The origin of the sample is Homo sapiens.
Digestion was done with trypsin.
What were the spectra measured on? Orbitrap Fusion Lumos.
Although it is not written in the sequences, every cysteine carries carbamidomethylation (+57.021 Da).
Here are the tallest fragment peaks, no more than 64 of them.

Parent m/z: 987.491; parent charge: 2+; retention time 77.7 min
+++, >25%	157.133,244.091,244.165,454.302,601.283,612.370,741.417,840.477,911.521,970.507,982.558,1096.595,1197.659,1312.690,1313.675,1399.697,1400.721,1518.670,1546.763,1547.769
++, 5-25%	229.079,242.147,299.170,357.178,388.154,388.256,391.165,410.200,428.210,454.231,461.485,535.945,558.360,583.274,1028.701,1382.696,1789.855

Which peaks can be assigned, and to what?
244.165 -> y2 +PK | 454.302 -> y4 +PL | 612.370 -> y6 +GT | 741.417 -> y7 +E | 840.477 -> y8 +V | 911.521 -> y9 +A | 982.558 -> y10 +A | 1096.595 -> y11 +N | 1197.659 -> y12 +T | 1312.690 -> y13 +D | 1399.697 -> y14 +S | 1546.763 -> y15 +F | 1789.855 -> y18 +GGE | 242.147 -> b3 +AIG | 299.170 -> b4 +G | 428.210 -> b5 +E | 1382.696 -> y14-NH3 | 410.200 -> b5-H2O | 157.133 -> a2 | 244.091 -> internal-GGE | 357.178 -> internal-IGGE | 1547.769 -> y15 isotope

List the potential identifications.
AIGGEFSDTNAAVEGTPLPK
Est. probability: 99%

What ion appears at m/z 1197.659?
m/z 1197.659 is assigned as y12, that is, the last 12 residues (TNAAVEGTPLPK), charge 1+.

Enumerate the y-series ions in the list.
y2, y4, y6, y7, y8, y9, y10, y11, y12, y13, y14, y15 and y18.

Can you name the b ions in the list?
b3, b4 and b5.

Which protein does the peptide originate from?
Transforming acidic coiled-coil-containing protein 1 (TACC1, O75410), residues 242 to 261.